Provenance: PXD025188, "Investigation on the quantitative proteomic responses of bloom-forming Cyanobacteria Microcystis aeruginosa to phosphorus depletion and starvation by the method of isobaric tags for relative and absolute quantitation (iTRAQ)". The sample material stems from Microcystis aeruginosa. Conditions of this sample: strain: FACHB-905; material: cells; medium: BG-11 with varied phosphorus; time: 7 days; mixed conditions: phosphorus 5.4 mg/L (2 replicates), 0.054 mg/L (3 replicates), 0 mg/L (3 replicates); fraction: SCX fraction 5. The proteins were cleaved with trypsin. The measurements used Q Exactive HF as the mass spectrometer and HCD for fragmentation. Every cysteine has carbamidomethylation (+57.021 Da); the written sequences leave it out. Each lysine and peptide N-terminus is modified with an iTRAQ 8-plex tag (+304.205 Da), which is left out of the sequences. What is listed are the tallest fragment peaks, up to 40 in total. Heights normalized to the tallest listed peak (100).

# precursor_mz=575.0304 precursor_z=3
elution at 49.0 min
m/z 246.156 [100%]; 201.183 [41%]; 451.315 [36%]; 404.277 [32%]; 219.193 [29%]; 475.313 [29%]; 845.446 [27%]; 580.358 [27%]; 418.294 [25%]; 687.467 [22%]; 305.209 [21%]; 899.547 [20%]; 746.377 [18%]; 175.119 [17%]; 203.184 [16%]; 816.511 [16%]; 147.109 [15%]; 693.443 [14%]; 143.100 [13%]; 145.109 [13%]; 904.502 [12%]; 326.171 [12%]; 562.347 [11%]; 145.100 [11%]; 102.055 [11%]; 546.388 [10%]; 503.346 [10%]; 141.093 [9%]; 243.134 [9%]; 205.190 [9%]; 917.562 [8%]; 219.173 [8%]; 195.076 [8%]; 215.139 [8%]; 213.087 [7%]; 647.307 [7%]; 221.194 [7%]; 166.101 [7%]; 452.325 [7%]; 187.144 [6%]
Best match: IGVIETLLEK
Chance of being right: 0.99
Alternative assignments: none
Modified residues: only the fixed ones; Monoisotopic mass: 1722.0752 Da; Mass error: -3.4 ppm; Cleavages seen: 8 of 9; Protein: Phosphoglycerate kinase (pgk, B0JT86); Protein's organism: Microcystis aeruginosa; Order not fixed by the main ion series: V3-I4
Identified fragments:
451.315	y(1)
475.313	b(2)
580.358	y(2)
418.294	b(1)
687.467	b(4)
305.209	tag ion
899.547	b(6)-H2O
816.511	b(5)
693.443	y(3)
562.347	y(2)-H2O
102.055	imm. E
546.388	a(3)
917.562	b(6)